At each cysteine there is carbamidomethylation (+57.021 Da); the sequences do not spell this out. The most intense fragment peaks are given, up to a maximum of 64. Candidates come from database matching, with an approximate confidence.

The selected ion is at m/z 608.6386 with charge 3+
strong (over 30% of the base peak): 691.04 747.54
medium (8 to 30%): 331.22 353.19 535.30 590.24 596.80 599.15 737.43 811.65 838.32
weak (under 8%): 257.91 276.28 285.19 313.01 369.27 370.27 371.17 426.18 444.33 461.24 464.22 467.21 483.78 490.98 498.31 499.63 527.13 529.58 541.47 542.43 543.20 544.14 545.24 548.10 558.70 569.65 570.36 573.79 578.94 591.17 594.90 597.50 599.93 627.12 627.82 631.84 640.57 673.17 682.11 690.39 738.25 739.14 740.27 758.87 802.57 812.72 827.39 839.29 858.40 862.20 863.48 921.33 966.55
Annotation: 747.54: y13++; 691.04: y12++; 811.65: y14++; 331.22: b3; 737.43: y6; 590.24: y5; 599.15: b6-NH3; 838.32: y7; 461.24: y4; 738.25: y6 isotope; 591.17: y5 isotope; 858.40: b8; 839.29: y7 isotope; 545.24: b5; 966.55: y8
Sequence: DSQITAIEKTFEDAQK (confidence 99%)
Modified residues: none; Molecular formula: C78H126N20O30; Monoisotopic mass: 1822.8949 Da; Cleavages seen: 9 of 15; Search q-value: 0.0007; Source protein: RNA polymerase II-associated factor 1 homolog (PAF1, Q8N7H5); Precursor neutral mass: 1822.894 Da; Stretches of unproven order: D1-S2, A6-E8, D13-K16

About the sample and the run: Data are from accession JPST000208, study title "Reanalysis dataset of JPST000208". Organism of origin: Homo sapiens. The sample: material: cultured cells; health: colorectal cancer; mixed cell lines: SW480 (non-metastatic) and SW620 (metastatic). The protein sample was treated with trypsin for digestion. Acquired on LTQ Orbitrap Velos. Fragment masses are of low resolution, good to about 0.5 m/z.